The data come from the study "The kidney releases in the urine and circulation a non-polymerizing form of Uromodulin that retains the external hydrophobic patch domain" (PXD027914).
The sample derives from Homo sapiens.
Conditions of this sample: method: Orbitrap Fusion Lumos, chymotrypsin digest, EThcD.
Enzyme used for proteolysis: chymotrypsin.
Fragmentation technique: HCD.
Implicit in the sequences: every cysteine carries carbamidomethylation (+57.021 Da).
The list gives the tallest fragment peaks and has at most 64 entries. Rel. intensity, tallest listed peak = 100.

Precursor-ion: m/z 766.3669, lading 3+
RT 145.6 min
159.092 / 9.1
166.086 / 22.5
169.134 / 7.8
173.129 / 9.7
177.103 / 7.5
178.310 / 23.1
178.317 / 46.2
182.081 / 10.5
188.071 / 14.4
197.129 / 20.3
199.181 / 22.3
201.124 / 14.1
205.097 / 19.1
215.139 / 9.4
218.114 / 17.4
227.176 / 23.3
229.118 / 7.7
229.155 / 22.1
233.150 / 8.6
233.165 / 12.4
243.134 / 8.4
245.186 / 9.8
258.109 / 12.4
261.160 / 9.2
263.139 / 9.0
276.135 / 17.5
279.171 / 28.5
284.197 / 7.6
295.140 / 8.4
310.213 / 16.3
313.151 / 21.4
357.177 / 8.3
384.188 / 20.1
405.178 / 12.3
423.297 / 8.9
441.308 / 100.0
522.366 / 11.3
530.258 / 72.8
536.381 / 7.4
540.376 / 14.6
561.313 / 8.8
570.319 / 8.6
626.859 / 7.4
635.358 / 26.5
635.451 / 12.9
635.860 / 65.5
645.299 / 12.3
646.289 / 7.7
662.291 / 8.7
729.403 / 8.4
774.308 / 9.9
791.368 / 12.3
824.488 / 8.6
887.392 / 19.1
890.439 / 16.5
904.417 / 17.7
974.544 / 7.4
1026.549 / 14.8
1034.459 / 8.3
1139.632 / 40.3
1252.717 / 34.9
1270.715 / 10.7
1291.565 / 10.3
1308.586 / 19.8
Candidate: GFNTNQEIFQEVVGGFPSQAQ - probable, 90%
Mods: none
Chemical formula: C102H149N27O34
Calculated mass: 2296.0760 Da
Intensity explained: 27%
Termini: one end was not made by the enzyme
Residues the ladder does not order: G1-F2, N3-Q6, E7-I8, F9-E11, G14-F16, P17-Q19, A20-Q21
Peak labels:
y2: 218.11
y5: 530.26
y8: 791.37
y9: 890.44
b2: 205.10
b6: 662.29
b8: 904.42
b11: 1308.59
b7-NH3: 774.31
b8-NH3: 887.39
b9-NH3: 1034.46
b11-NH3: 1291.57
a2: 177.10
int. PSQ-H2O: 295.14
int. PSQ: 313.15
int. QEV: 357.18
int. PSQA: 384.19
int. FQE: 405.18